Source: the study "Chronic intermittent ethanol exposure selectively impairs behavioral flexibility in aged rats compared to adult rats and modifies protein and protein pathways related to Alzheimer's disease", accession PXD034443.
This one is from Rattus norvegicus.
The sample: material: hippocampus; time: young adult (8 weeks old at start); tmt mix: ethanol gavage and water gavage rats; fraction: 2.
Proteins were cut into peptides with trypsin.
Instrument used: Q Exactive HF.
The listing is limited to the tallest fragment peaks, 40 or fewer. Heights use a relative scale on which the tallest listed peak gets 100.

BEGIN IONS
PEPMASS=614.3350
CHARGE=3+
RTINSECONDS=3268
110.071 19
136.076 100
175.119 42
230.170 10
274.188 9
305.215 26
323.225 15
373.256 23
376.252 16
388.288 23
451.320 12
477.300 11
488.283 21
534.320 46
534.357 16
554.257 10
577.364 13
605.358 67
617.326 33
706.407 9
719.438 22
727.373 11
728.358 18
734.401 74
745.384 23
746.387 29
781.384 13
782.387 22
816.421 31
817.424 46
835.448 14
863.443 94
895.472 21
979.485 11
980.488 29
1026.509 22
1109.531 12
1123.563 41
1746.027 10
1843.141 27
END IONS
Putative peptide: K(tmtpro)TGQPMINLYTDR
Assignment confidence: 80%
Also possible: none in contention
Measured neutral mass: 1839.983 Da
Peak labels:
136.076: immonium Y
175.119: y1
305.215: whole tag
534.357: b2
554.257: y4
719.438: b4
781.384: y6